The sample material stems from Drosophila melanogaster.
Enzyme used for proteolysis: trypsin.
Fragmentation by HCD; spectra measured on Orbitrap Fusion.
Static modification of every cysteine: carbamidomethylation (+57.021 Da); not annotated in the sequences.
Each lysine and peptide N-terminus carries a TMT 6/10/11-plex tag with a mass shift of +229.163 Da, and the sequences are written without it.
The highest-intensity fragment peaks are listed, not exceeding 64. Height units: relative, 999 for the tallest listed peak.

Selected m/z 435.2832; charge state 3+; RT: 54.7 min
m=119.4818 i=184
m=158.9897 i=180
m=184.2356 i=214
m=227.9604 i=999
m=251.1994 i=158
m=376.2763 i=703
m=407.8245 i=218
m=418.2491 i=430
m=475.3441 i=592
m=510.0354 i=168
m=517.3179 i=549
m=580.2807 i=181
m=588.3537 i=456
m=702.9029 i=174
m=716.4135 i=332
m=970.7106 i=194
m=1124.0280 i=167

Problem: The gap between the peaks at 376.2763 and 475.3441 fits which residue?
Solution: The gap amounts to 99.0678; the matching residue is valine (V) at residue mass 99.0684.

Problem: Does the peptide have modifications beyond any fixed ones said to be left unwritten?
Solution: None.

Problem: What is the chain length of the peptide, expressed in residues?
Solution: A total of 8 residues.

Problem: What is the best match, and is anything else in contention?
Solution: STVAQIVK
How sure: 99%

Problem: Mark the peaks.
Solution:
376.2763  y_1
475.3441  y_2
517.3179  b_3
588.3537  b_4
418.2491  b_2
716.4135  b_5

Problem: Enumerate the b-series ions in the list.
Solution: b2, b3, b4 and b5.